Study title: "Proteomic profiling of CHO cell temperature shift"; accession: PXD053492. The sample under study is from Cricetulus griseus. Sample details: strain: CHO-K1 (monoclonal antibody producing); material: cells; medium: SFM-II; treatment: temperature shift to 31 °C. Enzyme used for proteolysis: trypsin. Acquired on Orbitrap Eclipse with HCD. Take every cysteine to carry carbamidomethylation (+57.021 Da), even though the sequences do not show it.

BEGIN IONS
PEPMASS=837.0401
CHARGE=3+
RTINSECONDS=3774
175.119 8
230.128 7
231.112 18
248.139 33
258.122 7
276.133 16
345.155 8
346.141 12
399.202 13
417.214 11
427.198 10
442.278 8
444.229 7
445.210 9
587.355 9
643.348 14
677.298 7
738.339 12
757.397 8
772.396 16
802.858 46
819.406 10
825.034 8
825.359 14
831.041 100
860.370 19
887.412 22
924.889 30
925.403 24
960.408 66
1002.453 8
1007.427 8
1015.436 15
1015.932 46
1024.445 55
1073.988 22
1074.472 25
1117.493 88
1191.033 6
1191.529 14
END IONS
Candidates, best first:
* QFSVQAEDERESTDDESNPLGR (confidence 0.99)
Mods: none | Chemical formula: C101H157N31O44 | Monoisotopic mass: 2508.1001 Da | Share of listed intensity explained: 80% | Taxon: Cricetulus griseus | Residues whose order the peaks leave open: R10-T13, S17-N18, P19-G21
Interpreted peaks: y1 (175.119); y4 (442.278); y6 (643.348); y7 (772.396); y8 (887.412); y9 (1002.453); y13(2+) (738.339); y14(2+) (802.858); y15(2+) (860.370); y16(2+) (924.889); y17(2+) (960.408); y18(2+) (1024.445); y19(2+) (1073.988); y20(2+) (1117.493); y21(2+) (1191.033); b2 (276.133); y18-H2O(2+) (1015.436); y18-NH3(2+) (1015.932); b2-H2O (258.122); b3-H2O (345.155); b3-NH3 (346.141); b4-H2O (444.229); b4-NH3 (445.210); a2 (248.139); p-H2O(3+) (831.041); y21(2+)+i (1191.529)